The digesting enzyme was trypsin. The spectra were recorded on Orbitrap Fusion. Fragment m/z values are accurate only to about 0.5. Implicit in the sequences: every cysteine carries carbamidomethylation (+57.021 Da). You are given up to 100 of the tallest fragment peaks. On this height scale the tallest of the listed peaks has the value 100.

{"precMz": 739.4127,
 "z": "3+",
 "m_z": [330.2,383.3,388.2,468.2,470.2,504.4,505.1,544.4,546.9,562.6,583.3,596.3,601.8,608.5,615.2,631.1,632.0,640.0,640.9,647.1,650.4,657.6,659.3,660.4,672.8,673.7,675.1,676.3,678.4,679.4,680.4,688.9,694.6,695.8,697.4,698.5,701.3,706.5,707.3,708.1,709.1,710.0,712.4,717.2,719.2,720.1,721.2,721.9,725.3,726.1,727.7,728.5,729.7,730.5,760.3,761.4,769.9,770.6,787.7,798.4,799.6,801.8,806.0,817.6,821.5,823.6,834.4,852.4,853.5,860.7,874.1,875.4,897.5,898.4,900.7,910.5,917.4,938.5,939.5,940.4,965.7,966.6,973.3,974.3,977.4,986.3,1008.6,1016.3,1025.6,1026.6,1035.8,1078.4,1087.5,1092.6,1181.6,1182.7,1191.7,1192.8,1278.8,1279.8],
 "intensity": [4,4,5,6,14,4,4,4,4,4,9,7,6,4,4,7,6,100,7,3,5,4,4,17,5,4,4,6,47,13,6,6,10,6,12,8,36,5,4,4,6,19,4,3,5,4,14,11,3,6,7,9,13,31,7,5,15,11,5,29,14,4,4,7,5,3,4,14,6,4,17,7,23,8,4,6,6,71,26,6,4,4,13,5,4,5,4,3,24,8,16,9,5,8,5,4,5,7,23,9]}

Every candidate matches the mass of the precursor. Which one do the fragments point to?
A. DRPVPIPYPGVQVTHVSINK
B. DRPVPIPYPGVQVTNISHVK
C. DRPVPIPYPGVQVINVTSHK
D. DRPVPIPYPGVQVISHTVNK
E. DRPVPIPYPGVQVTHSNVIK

Choose B, DRPVPIPYPGVQVTNISHVK.

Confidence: high
Ion assignments: 640.0 y12++, 938.5 b8, 678.4 b6, 701.3 y19+++, 798.4 y7, 939.5 b8 isotope, 1025.6 y9, 1278.8 y12, 897.5 y8, 710.0 b13++, 660.4 b6-H2O or b12++, 874.1 b16++, 1035.8 b19++, 769.9 y14++, 470.2 y4, 799.6 y7 isotope, 679.4 b6 isotope, 973.3 y18++, 697.4 y6, 1279.8 y12 isotope, 583.3 y5, 898.4 y8 isotope, 1092.6 b10, 596.3 b11++, 468.2 b4, 1181.6 y11, 1191.7 b11, 1008.6 y9-NH3, 383.3 y3, 1182.7 y11 isotope